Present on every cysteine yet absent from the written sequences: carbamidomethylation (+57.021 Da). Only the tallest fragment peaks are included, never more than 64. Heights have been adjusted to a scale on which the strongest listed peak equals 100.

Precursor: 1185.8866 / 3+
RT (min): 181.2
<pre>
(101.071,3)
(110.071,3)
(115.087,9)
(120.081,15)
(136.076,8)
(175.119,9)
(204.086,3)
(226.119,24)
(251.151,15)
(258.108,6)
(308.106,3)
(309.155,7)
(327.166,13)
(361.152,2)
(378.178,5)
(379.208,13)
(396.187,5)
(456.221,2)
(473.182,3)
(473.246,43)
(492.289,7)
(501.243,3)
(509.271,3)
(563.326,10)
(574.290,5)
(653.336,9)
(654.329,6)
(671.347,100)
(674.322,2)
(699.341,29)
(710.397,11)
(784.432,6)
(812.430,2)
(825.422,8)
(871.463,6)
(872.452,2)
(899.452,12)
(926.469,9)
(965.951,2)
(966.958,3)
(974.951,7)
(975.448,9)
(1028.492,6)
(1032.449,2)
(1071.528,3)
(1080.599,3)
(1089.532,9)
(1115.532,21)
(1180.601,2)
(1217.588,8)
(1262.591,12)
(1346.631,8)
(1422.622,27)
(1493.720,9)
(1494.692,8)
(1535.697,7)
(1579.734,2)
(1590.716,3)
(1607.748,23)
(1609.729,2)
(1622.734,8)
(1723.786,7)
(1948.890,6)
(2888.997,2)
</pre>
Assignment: LHQLAFDTYQEFNPQTSLCFSES(fo)IPTPSNR, probability 85%
PTMs: formylation on S23 | Chemical formula: C157H231N41O52S | Monoisotopic mass: 3554.6412 Da | Explained intensity: 83% | Backbone bonds with an ion: 26 of 29 | Neutral mass: 3554.638 Da | Stretches of unproven order: L1-H2, P14-Q15, S28-N29
Identified fragments:
101.071  Imm-Q
110.071  Imm-H
120.081  Imm-F
136.076  Imm-Y
175.119  y1
226.119  internal PQ
251.151  b2
258.108  internal QE
308.106  internal CF
327.166  y6-H2O^2+
361.152  internal SLC
379.208  b3
456.221  y4-NH3
473.246  y4
492.289  b4
563.326  b5
574.290  y5
653.336  y6-H2O
654.329  y6-NH3
671.347  y6
710.397  b6
784.432  y7
825.422  b7
899.452  y8
926.469  b8
965.951  y17-H2O^2+
974.951  y17^2+
975.448  y17^2+ iso1
1028.492  y9
1071.528  b9-H2O
1089.532  b9
1115.532  y10
1217.588  b10
1262.591  y11
1346.631  b11
1422.622  y12
1493.720  b12
1535.697  y13
1590.716  b27^2+
1607.748  b13
1622.734  y14
1723.786  y15
1948.890  y17

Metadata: This sample is of Homo sapiens origin. Recorded for this sample: material: tumor tissue; clinical group: adamantinomatous craniopharyngioma. Digestion protease: trypsin. Instrument: Q Exactive Plus; fragmentation: HCD.